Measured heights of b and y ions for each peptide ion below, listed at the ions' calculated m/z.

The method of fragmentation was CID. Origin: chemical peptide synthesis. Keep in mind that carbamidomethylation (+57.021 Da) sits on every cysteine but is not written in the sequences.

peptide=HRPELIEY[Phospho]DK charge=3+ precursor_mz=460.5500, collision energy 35
```text
634.212 ... 100.0 y4;
438.240 ... 97.0 b7^2;
633.347 ... 81.0 b5;
617.269 ... 79.0 b9^2;
317.177 ... 59.0 b5^2;
373.719 ... 59.0 b6^2;
505.169 ... 48.0 y3;
374.152 ... 44.0 y5^2;
559.755 ... 41.0 b8^2;
747.296 ... 39.0 y5;
543.741 ... 32.0 y8^2;
746.431 ... 31.0 b6;
260.635 ... 29.0 b4^2;
294.167 ... 29.0 b2;
520.263 ... 26.0 b4;
147.113 ... 18.0 y1;
262.140 ... 15.0 y2;
430.694 ... 13.0 y6^2;
621.792 ... 13.0 y9^2;
860.380 ... 10.0 y6;
391.220 ... 9.0 b3;
875.473 ... 6.0 b7;
131.574 ... 4.0 y2^2;
495.215 ... 2.0 y7^2;
1086.475 ... 2.0 y8
```

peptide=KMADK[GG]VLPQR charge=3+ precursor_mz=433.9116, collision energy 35
```text
400.230 ... 100.0 y3;
450.752 ... 91.0 b7^2;
427.764 ... 30.0 y6^2;
394.210 ... 23.0 b6^2;
513.314 ... 21.0 y4;
586.316 ... 10.0 y9^2;
200.619 ... 9.0 y3^2;
331.180 ... 8.0 b3;
257.161 ... 7.0 y4^2;
446.207 ... 6.0 b4;
612.383 ... 6.0 y5;
787.413 ... 5.0 b6;
485.277 ... 4.0 y7^2;
563.308 ... 4.0 b9^2;
175.119 ... 3.0 y1;
260.143 ... 3.0 b2;
303.178 ... 3.0 y2;
520.796 ... 3.0 y8^2;
688.345 ... 3.0 b5;
344.676 ... 2.0 b5^2;
499.279 ... 2.0 b8^2;
900.497 ... 2.0 b7;
306.695 ... 1.0 y5^2
```

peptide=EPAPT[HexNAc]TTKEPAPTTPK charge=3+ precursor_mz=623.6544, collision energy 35
```text
711.404 ... 100.0 y7;
786.412 ... 95.4 y13^2;
356.205 ... 68.2 y7^2;
614.351 ... 66.6 y6;
543.314 ... 56.1 y5;
712.351 ... 42.4 b12^2;
821.930 ... 40.9 y14^2;
585.822 ... 37.9 y11^2;
272.160 ... 15.1 y5^2;
535.298 ... 13.6 y10^2;
579.780 ... 13.6 b9^2;
244.166 ... 10.6 y2;
420.727 ... 10.6 y8^2;
737.885 ... 10.6 y12^2;
840.446 ... 9.1 y8;
227.103 ... 6.1 b2;
298.140 ... 6.1 b3;
699.320 ... 6.1 b5;
813.399 ... 6.1 b14^2;
861.925 ... 6.1 b15^2;
515.259 ... 4.5 b8^2;
663.825 ... 4.5 b11^2;
870.457 ... 4.5 y15^2;
762.875 ... 3.0 b13^2;
307.679 ... 1.5 y6^2;
345.213 ... 1.5 y3;
446.261 ... 1.5 y4;
901.415 ... 1.5 b7;
1158.552 ... 1.5 b9;
1423.695 ... 1.5 b12
```

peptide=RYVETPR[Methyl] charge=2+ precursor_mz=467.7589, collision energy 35
```text
548.283 ... 100.0 b4;
387.235 ... 75.0 y3;
778.409 ... 61.0 y6;
649.330 ... 54.0 b5;
615.346 ... 38.0 y5;
189.135 ... 24.0 y1;
286.187 ... 18.0 y2;
516.278 ... 18.0 y4;
419.240 ... 16.0 b3;
274.645 ... 12.0 b4^2;
746.383 ... 12.0 b6;
320.172 ... 5.0 b2;
325.169 ... 2.0 b5^2;
308.177 ... 1.0 y5^2;
373.695 ... 1.0 b6^2;
389.708 ... 1.0 y6^2
```

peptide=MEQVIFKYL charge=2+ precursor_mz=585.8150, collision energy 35
```text
520.268 ... 100.0 b8^2;
570.329 ... 20.0 y4;
683.413 ... 13.0 y5;
295.165 ... 12.0 y2;
389.149 ... 11.0 b3;
488.217 ... 11.0 b4;
748.370 ... 11.0 b6;
423.260 ... 9.0 y3;
601.301 ... 9.0 b5;
876.465 ... 9.0 b7;
455.773 ... 8.0 y7^2;
782.481 ... 6.0 y6;
910.540 ... 6.0 y7;
261.090 ... 5.0 b2;
1039.582 ... 5.0 y8;
342.210 ... 2.0 y5^2;
438.736 ... 2.0 b7^2;
391.744 ... 1.0 y6^2
```

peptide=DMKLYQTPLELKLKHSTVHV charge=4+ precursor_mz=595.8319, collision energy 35
```text
750.948 ... 100.0 y13^2;
534.651 ... 37.0 y14^3;
500.968 ... 21.0 y13^3;
755.080 ... 18.0 b19^3;
801.472 ... 18.0 y14^2;
666.847 ... 16.0 b11^2;
645.880 ... 15.0 y11^2;
755.764 ... 14.0 y19^3;
581.359 ... 12.0 y10^2;
779.376 ... 12.0 b6;
851.484 ... 12.0 b14^2;
340.180 ... 11.0 y6^2;
702.422 ... 11.0 y12^2;
669.386 ... 9.0 y17^3;
679.352 ... 9.0 y6;
880.423 ... 9.0 b7;
542.293 ... 8.0 y5;
488.254 ... 6.0 b4;
440.715 ... 5.0 b7^2;
613.678 ... 5.0 b15^3;
631.691 ... 5.0 y16^3;
651.317 ... 5.0 b5;
390.191 ... 4.0 b6^2;
489.242 ... 4.0 b8^2;
524.817 ... 4.0 y9^2;
255.145 ... 3.0 y2;
487.599 ... 3.0 b12^3;
525.293 ... 3.0 b13^3;
676.371 ... 3.0 b17^3;
787.437 ... 3.0 b13^2;
865.502 ... 3.0 y15^2;
247.075 ... 2.0 b2;
375.170 ... 2.0 b3;
387.908 ... 2.0 y10^3;
460.769 ... 2.0 y8^2;
468.617 ... 2.0 y12^3;
545.784 ... 2.0 b9^2;
577.337 ... 2.0 y15^3;
730.895 ... 2.0 b12^2;
807.447 ... 2.0 y7;
455.261 ... 1.0 y4;
709.394 ... 1.0 b18^3;
920.531 ... 1.0 y8
```

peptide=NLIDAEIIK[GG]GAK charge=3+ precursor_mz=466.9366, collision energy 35
```text
586.338 ... 100.0 y10^2;
529.796 ... 24.0 y9^2;
456.245 ... 20.0 b4;
527.282 ... 15.0 b5;
228.134 ... 12.0 b2;
642.880 ... 10.0 y11^2;
517.309 ... 8.0 y4;
275.171 ... 7.0 y3;
626.848 ... 7.0 b11^2;
591.330 ... 6.0 b10^2;
630.393 ... 6.0 y5;
315.700 ... 5.0 y5^2;
341.218 ... 5.0 b3;
372.242 ... 3.0 y6^2;
769.409 ... 3.0 b7;
147.113 ... 2.0 y1;
436.764 ... 2.0 y7^2;
472.282 ... 2.0 y8^2;
562.819 ... 2.0 b9^2;
656.325 ... 2.0 b6;
743.477 ... 2.0 y6;
138.089 ... 1.0 y3^2;
259.158 ... 1.0 y4^2
```

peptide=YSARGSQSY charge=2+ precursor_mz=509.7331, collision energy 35
```text
750.353 ... 100.0 b7;
269.113 ... 67.2 y2;
419.196 ... 60.9 b8^2;
837.385 ... 48.4 b8;
478.241 ... 37.5 b4;
182.081 ... 35.9 y1;
768.363 ... 25.0 y7;
397.172 ... 21.9 y3;
251.103 ... 20.3 b2;
428.201 ... 15.6 y8^2;
622.294 ... 14.1 b6;
855.396 ... 14.1 y8;
697.326 ... 10.9 y6;
375.680 ... 9.4 b7^2;
535.262 ... 6.2 b5;
384.685 ... 4.7 y7^2;
541.225 ... 4.7 y5
```

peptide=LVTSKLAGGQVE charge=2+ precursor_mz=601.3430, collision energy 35
```text
713.456 ... 100.0 b7;
989.526 ... 62.0 y10;
527.816 ... 61.0 b11^2;
489.230 ... 58.0 y5;
770.477 ... 41.0 b8;
495.267 ... 33.0 y10^2;
955.557 ... 33.0 b10;
432.209 ... 21.0 y4;
247.129 ... 19.0 y2;
560.267 ... 18.0 y6;
642.419 ... 17.0 b6;
213.160 ... 16.0 b2;
529.334 ... 16.0 b5;
673.352 ... 15.0 y7;
478.282 ... 13.0 b10^2;
888.479 ... 12.0 y9;
314.207 ... 10.0 b3;
1054.625 ... 8.0 b11;
827.499 ... 7.0 b9;
801.446 ... 6.0 y8;
414.253 ... 4.0 b9^2;
357.231 ... 3.0 b7^2;
375.187 ... 3.0 y3;
401.239 ... 3.0 b4;
544.801 ... 3.0 y11^2
```

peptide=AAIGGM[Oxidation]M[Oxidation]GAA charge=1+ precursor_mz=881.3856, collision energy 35
```text
792.338 ... 100.0 b9;
739.311 ... 74.0 y8;
626.227 ... 48.0 y7;
664.279 ... 18.0 b7;
721.301 ... 15.0 b8;
569.206 ... 9.0 y6;
517.244 ... 7.0 b6;
512.184 ... 5.0 y5;
810.348 ... 3.0 y9;
365.149 ... 2.0 y4
```

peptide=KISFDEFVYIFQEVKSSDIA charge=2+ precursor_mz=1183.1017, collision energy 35
```text
1082.036 ... 100.0 b18^2;
1138.578 ... 76.0 b19^2;
1123.563 ... 65.0 y10;
1242.641 ... 60.0 b10;
966.493 ... 56.0 b8;
1129.556 ... 47.0 b9;
1399.710 ... 43.0 y12;
1745.879 ... 31.0 b14;
1236.647 ... 23.0 y11;
1389.709 ... 21.0 b11;
1774.890 ... 20.0 y15;
620.325 ... 19.0 y6;
1646.810 ... 19.0 b13;
1498.779 ... 14.0 y13;
719.393 ... 13.0 y7;
1517.767 ... 13.0 b12;
1645.847 ... 13.0 y14;
848.436 ... 12.0 y8;
867.425 ... 12.0 b7;
976.495 ... 12.0 y9;
981.006 ... 12.0 b16^2;
591.314 ... 10.0 b5;
720.356 ... 10.0 b6;
1024.522 ... 9.0 b17^2;
823.909 ... 7.0 b13^2;
759.387 ... 6.0 b12^2;
1062.512 ... 5.0 y18^2;
1873.974 ... 5.0 b15;
873.443 ... 4.0 b14^2;
937.490 ... 4.0 b15^2;
1018.996 ... 4.0 y17^2;
749.893 ... 3.0 y13^2;
1889.917 ... 3.0 y16;
405.198 ... 2.0 y4;
492.230 ... 2.0 y5;
621.824 ... 2.0 b10^2;
695.358 ... 2.0 b11^2;
700.359 ... 2.0 y12^2;
945.462 ... 2.0 y16^2
```

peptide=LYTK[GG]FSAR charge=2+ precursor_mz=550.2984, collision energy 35
```text
412.225 ... 100.0 y6^2;
823.442 ... 92.0 y6;
480.257 ... 51.0 y4;
493.756 ... 42.0 y7^2;
722.394 ... 26.0 y5;
333.188 ... 24.0 y3;
277.155 ... 21.0 b2;
620.340 ... 15.0 b4;
767.409 ... 13.0 b5;
378.202 ... 11.0 b3;
246.156 ... 9.0 y2;
854.441 ... 8.0 b6;
925.478 ... 7.0 b7;
175.119 ... 5.0 y1;
986.505 ... 4.0 y7;
361.701 ... 2.0 y5^2;
384.208 ... 2.0 b5^2
```

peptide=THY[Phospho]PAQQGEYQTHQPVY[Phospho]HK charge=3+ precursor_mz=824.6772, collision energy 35
```text
995.944 ... 100.0 y16^2;
482.144 ... 48.0 b3;
875.354 ... 31.0 b14^2;
1117.459 ... 26.0 y17^2;
723.323 ... 25.0 y5;
947.418 ... 23.0 y15^2;
988.440 ... 18.0 y7;
690.808 ... 15.0 y10^2;
1094.930 ... 15.0 b17^2;
783.840 ... 13.0 y12^2;
973.415 ... 13.0 b16^2;
545.247 ... 8.0 y8^2;
778.292 ... 8.0 b6;
1089.488 ... 8.0 y8;
527.201 ... 6.0 y3;
239.114 ... 5.0 b2;
906.351 ... 5.0 b7;
692.272 ... 4.0 b11^2;
1255.478 ... 4.0 b10;
1383.536 ... 4.0 b11;
923.881 ... 3.0 b15^2;
453.679 ... 2.0 b7^2;
609.277 ... 2.0 y9^2;
755.330 ... 2.0 y11^2;
963.372 ... 2.0 b8;
1484.584 ... 2.0 b12;
579.196 ... 1.0 b4;
626.270 ... 1.0 y4;
911.899 ... 1.0 y14^2;
1749.702 ... 1.0 b14
```

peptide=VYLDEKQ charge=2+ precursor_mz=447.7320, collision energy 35
```text
632.325 ... 100.0 y5;
263.139 ... 41.0 b2;
519.241 ... 21.0 y4;
376.223 ... 9.0 b3;
404.214 ... 8.0 y3;
795.388 ... 7.0 y6;
748.388 ... 5.0 b6;
491.250 ... 4.0 b4;
398.198 ... 3.0 y6^2;
620.293 ... 3.0 b5;
147.076 ... 2.0 y1;
316.666 ... 1.0 y5^2
```